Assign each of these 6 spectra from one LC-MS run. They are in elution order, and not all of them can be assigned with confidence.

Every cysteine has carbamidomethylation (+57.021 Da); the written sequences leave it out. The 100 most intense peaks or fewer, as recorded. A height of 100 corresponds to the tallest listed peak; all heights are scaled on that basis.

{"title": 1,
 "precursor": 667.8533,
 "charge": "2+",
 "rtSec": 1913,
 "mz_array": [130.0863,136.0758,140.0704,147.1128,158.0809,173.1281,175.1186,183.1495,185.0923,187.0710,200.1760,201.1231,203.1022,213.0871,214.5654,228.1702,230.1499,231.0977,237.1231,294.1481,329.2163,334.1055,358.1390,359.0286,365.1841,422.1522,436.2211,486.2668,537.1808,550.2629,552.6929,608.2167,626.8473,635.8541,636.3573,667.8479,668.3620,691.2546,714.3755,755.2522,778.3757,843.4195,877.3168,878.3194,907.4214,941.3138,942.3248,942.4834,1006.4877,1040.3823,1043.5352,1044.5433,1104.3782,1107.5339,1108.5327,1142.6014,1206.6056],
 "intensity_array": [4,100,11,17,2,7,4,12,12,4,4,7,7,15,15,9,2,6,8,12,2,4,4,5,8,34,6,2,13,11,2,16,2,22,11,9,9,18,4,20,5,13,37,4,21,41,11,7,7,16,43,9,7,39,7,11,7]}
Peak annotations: none made
Plausible peptides: unknown

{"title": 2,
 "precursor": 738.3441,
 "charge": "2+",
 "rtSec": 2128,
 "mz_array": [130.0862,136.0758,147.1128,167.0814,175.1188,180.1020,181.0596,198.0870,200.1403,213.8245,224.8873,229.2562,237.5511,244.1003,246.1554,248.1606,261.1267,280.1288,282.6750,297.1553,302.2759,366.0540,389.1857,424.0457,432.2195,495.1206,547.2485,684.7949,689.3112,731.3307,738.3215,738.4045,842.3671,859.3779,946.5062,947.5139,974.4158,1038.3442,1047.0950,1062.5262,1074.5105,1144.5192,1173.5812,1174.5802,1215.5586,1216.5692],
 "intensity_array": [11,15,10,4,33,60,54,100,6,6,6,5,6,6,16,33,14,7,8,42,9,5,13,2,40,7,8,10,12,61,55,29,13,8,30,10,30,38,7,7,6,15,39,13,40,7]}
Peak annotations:
m/z 731.33: y(7)
m/z 432.22: y(4)
m/z 1215.56: y(12)
m/z 175.12: y(1)
m/z 974.42: y(9)
m/z 246.16: y(2)
m/z 1144.52: y(11)
m/z 261.13: b(2)
m/z 842.37: y(8)-NH3
m/z 389.19: b(4)
m/z 547.25: y(5)
m/z 1216.57: y(12) iso1
Plausible peptides:
- IM(+15.99)AGLDQPSN(+0.98)GEAR - 0.99

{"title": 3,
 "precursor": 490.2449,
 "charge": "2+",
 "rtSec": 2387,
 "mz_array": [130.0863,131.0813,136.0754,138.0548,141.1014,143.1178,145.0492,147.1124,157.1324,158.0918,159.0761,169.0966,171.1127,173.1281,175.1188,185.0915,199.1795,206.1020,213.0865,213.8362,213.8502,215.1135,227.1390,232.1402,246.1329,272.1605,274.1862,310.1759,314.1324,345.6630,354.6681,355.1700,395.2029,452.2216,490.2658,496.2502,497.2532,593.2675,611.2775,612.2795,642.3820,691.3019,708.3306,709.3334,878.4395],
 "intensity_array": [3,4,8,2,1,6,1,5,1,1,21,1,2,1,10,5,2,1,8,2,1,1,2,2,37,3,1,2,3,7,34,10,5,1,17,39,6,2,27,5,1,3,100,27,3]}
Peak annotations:
m/z 708.33: y(6)
m/z 496.25: y(4)
m/z 354.67: y(6)²⁺
m/z 709.33: y(6) iso1
m/z 611.28: y(5)
m/z 159.08: b(2)
m/z 355.17: y(6)²⁺ iso1
m/z 175.12: y(1)
m/z 213.09: internal PD
m/z 136.08: immonium Y
m/z 345.66: y(6)-H2O²⁺
m/z 497.25: y(4) iso1
m/z 143.12: internal GL-CO
m/z 185.09: internal PD-CO
m/z 395.20: y(3)
m/z 612.28: y(5) iso1
m/z 131.08: a(2)
m/z 272.16: b(3)
m/z 878.44: y(8)
m/z 691.30: y(6)-NH3
m/z 314.13: internal PDT
m/z 232.14: y(2)
m/z 171.11: internal GL
m/z 593.27: y(5)-H2O
m/z 158.09: y(1)-NH3
m/z 215.11: y(2)-NH3
Plausible peptides:
- TGLPDTYGR - 0.99

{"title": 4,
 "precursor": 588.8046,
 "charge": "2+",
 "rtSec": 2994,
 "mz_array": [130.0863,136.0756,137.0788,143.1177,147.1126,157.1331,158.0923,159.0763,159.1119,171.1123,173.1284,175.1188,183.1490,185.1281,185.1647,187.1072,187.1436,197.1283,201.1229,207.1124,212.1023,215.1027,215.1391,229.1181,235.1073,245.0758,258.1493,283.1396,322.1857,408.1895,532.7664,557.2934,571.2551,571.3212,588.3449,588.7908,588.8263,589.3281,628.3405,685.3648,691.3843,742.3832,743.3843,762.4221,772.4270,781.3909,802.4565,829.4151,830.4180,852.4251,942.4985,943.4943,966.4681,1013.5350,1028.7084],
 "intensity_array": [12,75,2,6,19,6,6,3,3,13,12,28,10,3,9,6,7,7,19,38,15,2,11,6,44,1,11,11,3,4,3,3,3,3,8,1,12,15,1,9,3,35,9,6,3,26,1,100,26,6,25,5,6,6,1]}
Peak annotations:
m/z 829.42: y(9)
m/z 136.08: immonium Y
m/z 235.11: b(2)
m/z 207.11: a(2)
m/z 742.38: y(8)
m/z 175.12: y(1)
m/z 830.42: y(9) iso1
m/z 942.50: y(10)
m/z 201.12: internal IS
m/z 212.10: internal GGP
m/z 171.11: internal LG
m/z 173.13: internal IS-CO
m/z 743.38: y(8) iso1
m/z 685.36: y(7)
m/z 143.12: internal LG-CO
m/z 157.13: internal AI-CO
m/z 158.09: y(1)-NH3
m/z 1013.54: y(11)
m/z 943.49: y(10) iso1
m/z 571.32: y(5)
m/z 185.13: internal AI
m/z 137.08: immonium Y iso1
m/z 628.34: y(6)
Plausible peptides:
- YAISGGGPLGQ(+0.98)R - 0.95

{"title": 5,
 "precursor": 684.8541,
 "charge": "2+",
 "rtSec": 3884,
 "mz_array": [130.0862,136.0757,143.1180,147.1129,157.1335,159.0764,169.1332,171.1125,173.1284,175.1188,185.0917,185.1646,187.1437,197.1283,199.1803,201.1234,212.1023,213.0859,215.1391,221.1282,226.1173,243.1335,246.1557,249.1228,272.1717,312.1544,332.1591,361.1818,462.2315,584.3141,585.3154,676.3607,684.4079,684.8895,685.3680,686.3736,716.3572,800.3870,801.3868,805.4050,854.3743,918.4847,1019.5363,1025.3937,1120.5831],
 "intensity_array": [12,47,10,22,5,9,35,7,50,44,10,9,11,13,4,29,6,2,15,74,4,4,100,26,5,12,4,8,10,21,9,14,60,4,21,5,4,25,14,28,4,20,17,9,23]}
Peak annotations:
m/z 246.16: y(2)
m/z 221.13: a(2)
m/z 175.12: y(1)
m/z 805.41: y(7)
m/z 249.12: b(2)
m/z 1120.58: y(10)
m/z 918.48: y(8)
m/z 1019.54: y(9)
m/z 215.14: internal TL
m/z 676.36: y(6)
m/z 197.13: internal TL-H2O
m/z 187.14: internal TL-CO
m/z 462.23: y(4)
m/z 361.18: y(3)
m/z 332.16: b(3)-H2O
m/z 243.13: internal LE
Plausible peptides:
- TFTTLETLTN(+0.98)AR - 0.99

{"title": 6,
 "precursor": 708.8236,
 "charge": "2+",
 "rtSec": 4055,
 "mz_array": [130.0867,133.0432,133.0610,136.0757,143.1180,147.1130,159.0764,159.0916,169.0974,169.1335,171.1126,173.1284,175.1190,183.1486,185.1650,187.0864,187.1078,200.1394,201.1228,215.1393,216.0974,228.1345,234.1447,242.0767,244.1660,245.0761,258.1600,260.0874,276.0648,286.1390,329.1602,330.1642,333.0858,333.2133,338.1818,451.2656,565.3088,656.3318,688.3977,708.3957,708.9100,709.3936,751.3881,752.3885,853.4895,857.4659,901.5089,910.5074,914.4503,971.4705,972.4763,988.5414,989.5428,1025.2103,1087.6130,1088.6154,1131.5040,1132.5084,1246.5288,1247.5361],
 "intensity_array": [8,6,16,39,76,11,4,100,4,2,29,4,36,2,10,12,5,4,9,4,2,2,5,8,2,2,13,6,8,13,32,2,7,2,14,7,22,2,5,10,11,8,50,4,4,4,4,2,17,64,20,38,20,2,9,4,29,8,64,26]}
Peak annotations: none made
Plausible peptides: none found

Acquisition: Proteolysis: trypsin. Spectra were acquired on Q Exactive.